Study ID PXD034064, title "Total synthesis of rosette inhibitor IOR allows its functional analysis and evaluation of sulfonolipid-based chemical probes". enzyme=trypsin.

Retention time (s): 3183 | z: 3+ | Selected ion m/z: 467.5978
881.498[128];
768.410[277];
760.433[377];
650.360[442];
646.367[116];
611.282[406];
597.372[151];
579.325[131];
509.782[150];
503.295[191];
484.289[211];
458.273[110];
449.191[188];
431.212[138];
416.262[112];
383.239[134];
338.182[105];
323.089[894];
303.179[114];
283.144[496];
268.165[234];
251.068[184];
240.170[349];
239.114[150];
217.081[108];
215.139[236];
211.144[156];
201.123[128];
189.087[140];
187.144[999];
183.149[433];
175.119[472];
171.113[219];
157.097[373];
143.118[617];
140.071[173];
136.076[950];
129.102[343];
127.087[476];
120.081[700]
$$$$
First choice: TLDTPIYITHVK [confident, 99%]
Mods: none
Formula: C65H105N15O19
Explained intensity: 33%
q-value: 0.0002
Protein match: Coatomer subunit alpha (PTSG_00437, F2TWH1)
Precursor neutral mass: 1399.772 Da
Peak identities: y1-H2O 129.102, imm Y 136.076, a2 187.144, b2 215.139, internal-THV 338.182, y3 383.239, b4 431.212, y4 484.289, y5 597.372, y11++ 650.360, y6 760.433